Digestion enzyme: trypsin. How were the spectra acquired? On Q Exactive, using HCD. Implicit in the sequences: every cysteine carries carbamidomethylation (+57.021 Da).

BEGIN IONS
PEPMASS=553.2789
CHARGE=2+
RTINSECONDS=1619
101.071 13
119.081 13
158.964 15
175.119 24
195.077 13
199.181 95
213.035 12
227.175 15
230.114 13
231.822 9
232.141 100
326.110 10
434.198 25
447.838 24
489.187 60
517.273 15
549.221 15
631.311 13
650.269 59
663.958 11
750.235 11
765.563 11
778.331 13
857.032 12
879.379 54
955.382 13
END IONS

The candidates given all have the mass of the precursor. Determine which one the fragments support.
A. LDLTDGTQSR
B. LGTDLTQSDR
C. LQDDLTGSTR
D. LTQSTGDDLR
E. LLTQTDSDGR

Candidate E. Match counts for b and y ions: 1 for A, 1 for B, 1 for C, 1 for D and 8 for E.

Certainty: 0.99
What each peak is:
- 175.119: y1
- 232.141: y2
- 434.198: y4
- 549.221: y5
- 650.269: y6
- 778.331: y7
- 879.379: y8
- 227.175: b2
- 199.181: a2
- 230.114: TQ internal
- 101.071: Imm-Q